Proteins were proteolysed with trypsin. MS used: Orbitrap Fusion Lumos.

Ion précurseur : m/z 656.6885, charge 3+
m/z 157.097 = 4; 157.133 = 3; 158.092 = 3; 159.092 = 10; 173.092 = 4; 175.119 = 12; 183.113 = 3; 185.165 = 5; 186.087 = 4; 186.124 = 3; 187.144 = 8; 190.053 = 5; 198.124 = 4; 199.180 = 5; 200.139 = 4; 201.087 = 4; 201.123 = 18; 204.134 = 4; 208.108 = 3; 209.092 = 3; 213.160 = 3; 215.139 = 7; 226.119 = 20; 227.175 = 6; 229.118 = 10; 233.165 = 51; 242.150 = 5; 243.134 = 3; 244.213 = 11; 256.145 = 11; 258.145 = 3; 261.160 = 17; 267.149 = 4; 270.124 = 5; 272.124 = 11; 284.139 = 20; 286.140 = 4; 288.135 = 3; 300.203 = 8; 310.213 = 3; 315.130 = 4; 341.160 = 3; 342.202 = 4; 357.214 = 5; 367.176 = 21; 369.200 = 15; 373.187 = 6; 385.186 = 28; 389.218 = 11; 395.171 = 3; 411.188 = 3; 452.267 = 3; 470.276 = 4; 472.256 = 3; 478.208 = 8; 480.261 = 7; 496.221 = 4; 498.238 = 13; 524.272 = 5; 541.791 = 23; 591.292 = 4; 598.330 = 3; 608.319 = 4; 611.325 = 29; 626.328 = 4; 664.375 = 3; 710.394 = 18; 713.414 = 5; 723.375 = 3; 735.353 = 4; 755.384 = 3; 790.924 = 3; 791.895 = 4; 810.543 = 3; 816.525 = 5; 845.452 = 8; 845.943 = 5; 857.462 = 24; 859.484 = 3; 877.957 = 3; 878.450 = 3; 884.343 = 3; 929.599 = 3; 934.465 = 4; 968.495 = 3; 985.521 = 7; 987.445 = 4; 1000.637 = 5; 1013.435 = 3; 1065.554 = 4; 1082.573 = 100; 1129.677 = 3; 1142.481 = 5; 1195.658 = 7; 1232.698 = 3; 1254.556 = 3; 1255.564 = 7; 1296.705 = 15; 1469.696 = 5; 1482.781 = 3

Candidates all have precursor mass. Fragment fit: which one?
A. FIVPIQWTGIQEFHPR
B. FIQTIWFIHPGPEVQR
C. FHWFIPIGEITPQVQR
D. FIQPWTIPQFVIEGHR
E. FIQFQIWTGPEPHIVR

Result: D, FIQPWTIPQFVIEGHR. Compare the matched b and y ions: 2 for A, 3 for B, 1 for C, 15 for D and 3 for E.

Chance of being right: 99%
Fragment assignments: y1 +R (175.119); y3 +GH (369.200); y4 +E (498.238); y5 +I (611.325); y6 +V (710.394); y7 +F (857.462); y8 +Q (985.521); y9 +P (1082.573); y9^2+ (541.791); y10 +I (1195.658); y10^2+ (598.330); y11 +T (1296.705); y12 +W (1482.781); b2 +FI (261.160); b3 +Q (389.218); y1-NH3 (158.092); y8-NH3 (968.495); y9-NH3 (1065.554); y14-H2O^2+ (845.452); y14-NH3^2+ (845.943); b6-H2O (755.384); a2 (233.165); internal-VI-CO (185.165); internal-TI-CO (187.144); internal-QP-CO (198.124); internal-VI (213.160); internal-TI (215.139); internal-QP (226.119); internal-IQ (242.150); internal-IE (243.134); internal-PW-CO (256.145); internal-WT-H2O (270.124); internal-PW (284.139); internal-WT (288.135); internal-VIE (342.202); internal-PWT-H2O (367.176); internal-PQF (373.187); internal-PWT (385.186); internal-PQFV (472.256); W immonium (159.092)